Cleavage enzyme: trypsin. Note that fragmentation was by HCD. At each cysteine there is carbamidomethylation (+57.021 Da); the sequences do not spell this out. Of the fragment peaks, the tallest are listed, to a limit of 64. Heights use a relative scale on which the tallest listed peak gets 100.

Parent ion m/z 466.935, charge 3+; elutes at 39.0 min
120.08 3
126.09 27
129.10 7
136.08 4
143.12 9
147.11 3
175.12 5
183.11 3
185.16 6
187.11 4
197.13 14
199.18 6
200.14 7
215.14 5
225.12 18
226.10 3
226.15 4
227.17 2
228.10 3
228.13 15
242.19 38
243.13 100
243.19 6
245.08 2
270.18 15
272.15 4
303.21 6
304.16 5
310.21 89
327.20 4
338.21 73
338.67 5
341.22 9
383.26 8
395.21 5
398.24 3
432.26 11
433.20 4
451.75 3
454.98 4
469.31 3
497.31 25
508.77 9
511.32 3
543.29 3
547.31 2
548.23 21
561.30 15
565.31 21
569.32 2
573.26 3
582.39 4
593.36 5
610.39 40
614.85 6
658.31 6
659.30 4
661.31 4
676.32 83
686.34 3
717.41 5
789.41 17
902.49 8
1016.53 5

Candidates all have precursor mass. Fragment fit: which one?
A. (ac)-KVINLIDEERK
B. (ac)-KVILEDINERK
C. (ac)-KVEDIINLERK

Answer: A
b and y ions matched to peaks: 18 for A, 9 for B and 6 for C.

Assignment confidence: high, 98%
Assignments: 676.32 = y5+ | 610.39 = b5+ | 242.19 = a2+ | 497.31 = b4+ | 565.31 = y9++ | 789.41 = y6+ | 270.18 = b2+ | 561.30 = y4+ | 228.13 = int. IN | 432.26 = y3+ | 341.22 = int. INL | 143.12 = a1+ | 508.77 = y8++ | 902.49 = y7+ | 383.26 = b3+ | 129.10 = y1-H2O+ | 200.14 = int. IN-CO | 303.21 = y2+ | 658.31 = y5-H2O+ | 614.85 = y10++ | 199.18 = int. LI-CO | 338.67 = y5++ | 593.36 = b5-NH3+ | 1016.53 = y8+ | 395.21 = y6++ | 327.20 = int. VIN | 659.30 = y5-NH3+ | 582.39 = a5+ | 272.15 = y4-H2O++ | 147.11 = y1+ | 469.31 = a4+ | 451.75 = y7++ | 543.29 = y4-H2O+ | 227.17 = int. LI | 245.08 = int. DE